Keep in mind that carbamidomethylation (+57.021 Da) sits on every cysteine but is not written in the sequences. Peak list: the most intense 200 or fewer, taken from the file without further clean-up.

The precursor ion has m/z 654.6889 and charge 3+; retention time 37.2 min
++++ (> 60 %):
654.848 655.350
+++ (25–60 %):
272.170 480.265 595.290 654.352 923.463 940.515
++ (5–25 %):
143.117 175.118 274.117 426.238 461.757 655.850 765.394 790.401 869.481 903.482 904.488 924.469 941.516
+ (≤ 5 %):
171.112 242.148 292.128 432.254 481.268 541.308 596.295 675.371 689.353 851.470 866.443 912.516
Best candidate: ARELAIGGTAVGTGLN[+0.9840]AHPR
Confidence in the match: almost certain, 98%
Competing matches: none
Mods: deamidation on N16
Molecular formula: C83H140N28O27
Theoretical neutral mass: 1961.0443 Da
Precursor mass error: +0.3 ppm
Explained intensity: 56%
Bonds covered: 10 of 19
Observed mass: 1961.045 Da
Identified fragments: 923.463 y9; 940.515 b10; 480.265 y4; 595.290 y5; 272.170 y2; 924.469 y9 M+1; 765.394 y7; 175.118 y1; 941.516 b10 M+1; 426.238 b9-H2O^2; 869.481 b9; 461.757 b10-H2O^2; 143.117 int(IG-CO); 851.470 b9-H2O; 596.295 y5 M+1; 866.443 y8; 541.308 b5; 171.112 int(IG); 675.371 b15-H2O^2; 481.268 y4 M+1; 242.148 int(AIG); 912.516 a10

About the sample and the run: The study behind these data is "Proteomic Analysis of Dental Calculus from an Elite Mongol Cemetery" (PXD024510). Experimental condition: organism: Homo sapiens; material: dental calculus (archaeological); extract: SP3 protein extraction, trypsin digest. For digestion, trypsin was used. Measurements were performed with Q Exactive as the instrument.